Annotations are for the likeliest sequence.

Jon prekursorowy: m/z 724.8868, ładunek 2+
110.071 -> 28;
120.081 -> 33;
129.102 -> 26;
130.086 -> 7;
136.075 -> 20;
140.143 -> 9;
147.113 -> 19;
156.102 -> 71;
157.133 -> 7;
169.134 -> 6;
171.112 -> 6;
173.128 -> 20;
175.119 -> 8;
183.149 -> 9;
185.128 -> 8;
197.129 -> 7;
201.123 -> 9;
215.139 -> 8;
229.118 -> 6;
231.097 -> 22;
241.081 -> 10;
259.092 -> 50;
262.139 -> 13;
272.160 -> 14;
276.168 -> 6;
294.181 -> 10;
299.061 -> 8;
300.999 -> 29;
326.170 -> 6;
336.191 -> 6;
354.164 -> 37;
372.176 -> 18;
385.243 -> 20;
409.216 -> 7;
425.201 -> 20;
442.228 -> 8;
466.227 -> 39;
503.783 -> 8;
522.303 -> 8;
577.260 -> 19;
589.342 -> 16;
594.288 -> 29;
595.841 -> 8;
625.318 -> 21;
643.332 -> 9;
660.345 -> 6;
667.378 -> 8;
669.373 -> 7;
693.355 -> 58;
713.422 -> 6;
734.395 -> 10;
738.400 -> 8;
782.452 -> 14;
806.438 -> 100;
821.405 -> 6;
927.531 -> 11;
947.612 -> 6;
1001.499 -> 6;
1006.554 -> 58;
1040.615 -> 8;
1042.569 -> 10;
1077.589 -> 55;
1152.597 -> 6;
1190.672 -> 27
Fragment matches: [(120.081, "imm(F)"), (129.102, "y1-H2O"), (130.086, "y1-NH3"), (147.113, "y1"), (157.133, "LA-CO internal"), (185.128, "LA internal"), (231.097, "a2"), (241.081, "b2-H2O"), (259.092, "b2"), (262.139, "y2"), (272.160, "AK(lac) internal"), (354.164, "b3-H2O"), (372.176, "b3"), (385.243, "LAK(lac) internal"), (425.201, "b4-H2O"), (466.227, "y4"), (503.783, "y8^2+"), (577.260, "y5-NH3"), (594.288, "y5"), (595.841, "y10^2+"), (625.318, "b5-H2O"), (643.332, "b5"), (693.355, "y6"), (738.400, "b6-H2O"), (806.438, "y7"), (1006.554, "y8"), (1077.589, "y9"), (1190.672, "y10")]
Best match: EELAK(lac)LVQGFDK
Reliability: strong, 90%
Modified residues: lactylation on K5; Molecular formula: C65H105N15O22; Monoisotopic mass: 1447.7559 Da; Share of listed intensity explained: 64%; Neutral mass: 1447.759 Da; Stretches of unproven order: G9-F10

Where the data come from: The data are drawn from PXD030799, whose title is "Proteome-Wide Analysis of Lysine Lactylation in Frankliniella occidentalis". Sample organism: Frankliniella sp. BIOUG14947-G11. Proteolysis: trypsin. For these measurements the instrument was Q Exactive HF and fragmentation was done by HCD.